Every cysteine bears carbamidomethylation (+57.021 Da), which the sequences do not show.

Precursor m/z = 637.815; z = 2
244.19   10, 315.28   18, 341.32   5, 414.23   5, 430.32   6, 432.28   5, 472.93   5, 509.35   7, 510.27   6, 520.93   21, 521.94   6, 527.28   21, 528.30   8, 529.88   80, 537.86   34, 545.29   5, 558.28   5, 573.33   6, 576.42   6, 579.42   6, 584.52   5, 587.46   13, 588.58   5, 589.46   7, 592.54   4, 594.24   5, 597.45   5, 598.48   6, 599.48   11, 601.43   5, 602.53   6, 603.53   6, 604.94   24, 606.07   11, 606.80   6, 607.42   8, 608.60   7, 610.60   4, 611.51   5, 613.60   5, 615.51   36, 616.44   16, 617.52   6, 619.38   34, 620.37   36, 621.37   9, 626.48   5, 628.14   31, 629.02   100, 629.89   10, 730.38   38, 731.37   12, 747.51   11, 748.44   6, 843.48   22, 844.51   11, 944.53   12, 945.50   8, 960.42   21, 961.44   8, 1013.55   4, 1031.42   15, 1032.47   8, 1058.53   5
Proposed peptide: TDNTLDGKDAPK [99%]
PTMs: none
Molecular formula: C52H87N15O22
Calculated monoisotopic mass: 1273.6150 Da
Intensity explained: 58%
Bonds covered: 10 of 11
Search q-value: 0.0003
Precursor neutral mass: 1273.615 Da
Order not shown by the fragments: P11-K12
Labelled peaks: 244.19 is y2, 315.28 is y3, 430.32 is y4, 558.28 is y5, 615.51 is y6, 730.38 is y7, 843.48 is y8, 944.53 is y9, 1058.53 is y10, 529.88 is y10^2, 587.46 is y11^2, 432.28 is b4, 545.29 is b5, 960.42 is b9, 1031.42 is b10, 597.45 is y6-H2O, 520.93 is y10-H2O^2, 414.23 is b4-H2O, 527.28 is b5-H2O, 1013.55 is b10-H2O, 629.02 is precursor-H2O^2, 616.44 is y6 13C, 731.37 is y7 13C, 844.51 is y8 13C, 945.50 is y9 13C, 961.44 is b9 13C, 1032.47 is b10 13C

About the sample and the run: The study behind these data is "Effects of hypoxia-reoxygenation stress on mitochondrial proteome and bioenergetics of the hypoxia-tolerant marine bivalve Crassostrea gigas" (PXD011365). Species: Magallana gigas. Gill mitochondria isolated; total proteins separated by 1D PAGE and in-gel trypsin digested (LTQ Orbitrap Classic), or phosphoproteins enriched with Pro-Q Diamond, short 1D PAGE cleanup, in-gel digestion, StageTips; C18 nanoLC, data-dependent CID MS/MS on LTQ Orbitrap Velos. Experimental condition: material: gill mitochondria; extract: phosphoprotein-enriched mitochondrial proteins. The enzyme used for digestion was trypsin. Ions fragmented via CID. Fragment m/z values are accurate only to about 0.5.